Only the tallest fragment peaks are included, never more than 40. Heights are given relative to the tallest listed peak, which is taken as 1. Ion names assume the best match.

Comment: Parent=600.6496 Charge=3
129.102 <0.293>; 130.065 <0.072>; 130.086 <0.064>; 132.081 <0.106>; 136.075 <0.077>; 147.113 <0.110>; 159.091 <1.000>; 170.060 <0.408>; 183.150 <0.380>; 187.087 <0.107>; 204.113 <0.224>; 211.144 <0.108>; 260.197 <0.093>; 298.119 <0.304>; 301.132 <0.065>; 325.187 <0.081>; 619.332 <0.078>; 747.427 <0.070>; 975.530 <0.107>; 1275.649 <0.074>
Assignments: 147.113 [y1 +K]; 260.197 [y2 +L]; 619.332 [y5 +ETE]; 747.427 [y6 +K]; 975.530 [y8 +DL]; 1275.649 [y10 +NW]; 129.102 [y1-H2O]; 130.086 [y1-NH3]; 298.119 [b2-NH3]; 183.150 [int. PI-CO]; 211.144 [int. PI]; 301.132 [int. NW]; 325.187 [int. PIN]; 159.091 [Imm-W]
Suggested sequence: WQPINWDLKETELK [90%]
PTMs: none; Monoisotopic mass: 1798.9254 Da; Error: +0.9 ppm; Intensity explained: 74%; Bonds covered: 6 of 13; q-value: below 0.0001; Protein match: Amino acid ABC transporter substrate-binding protein (IGS65_002410, A0AAX1K3R8); Residues: 83-96; Measured neutral mass: 1798.927 Da; Order taken from the database: W1-I4, N5-W6, D7-L8, E10-E12

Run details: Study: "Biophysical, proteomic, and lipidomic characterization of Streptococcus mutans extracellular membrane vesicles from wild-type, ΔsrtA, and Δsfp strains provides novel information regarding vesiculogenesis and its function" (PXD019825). Sample from Streptococcus mutans serotype C. Sample details: material: cytoplasmic membrane; medium: Terleckyj defined medium; genotype: sfp deletion. The digest was prepared with trypsin. Which instrument? Q Exactive HF.